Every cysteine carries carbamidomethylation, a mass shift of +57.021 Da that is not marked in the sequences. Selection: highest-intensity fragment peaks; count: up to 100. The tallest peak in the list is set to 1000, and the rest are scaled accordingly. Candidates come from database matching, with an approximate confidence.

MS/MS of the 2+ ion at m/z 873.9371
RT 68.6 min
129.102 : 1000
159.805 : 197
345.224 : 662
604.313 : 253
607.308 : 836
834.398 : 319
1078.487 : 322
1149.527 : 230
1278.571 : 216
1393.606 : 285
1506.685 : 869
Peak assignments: 345.22: y3, 834.40: y8, 604.31: y6
Peptide: KLLDEAGWTEGSDGIR
Assignment confidence: uncertain, 60%
Also possible: something else (uncertain, 40%)
Neutral mass: 1745.860 Da

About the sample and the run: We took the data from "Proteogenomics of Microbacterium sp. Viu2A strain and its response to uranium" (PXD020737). Source species: Microbacterium sp. Recorded for this sample: strain: Viu2A. Proteins were digested with trypsin. The peptides were measured on Q Exactive HF.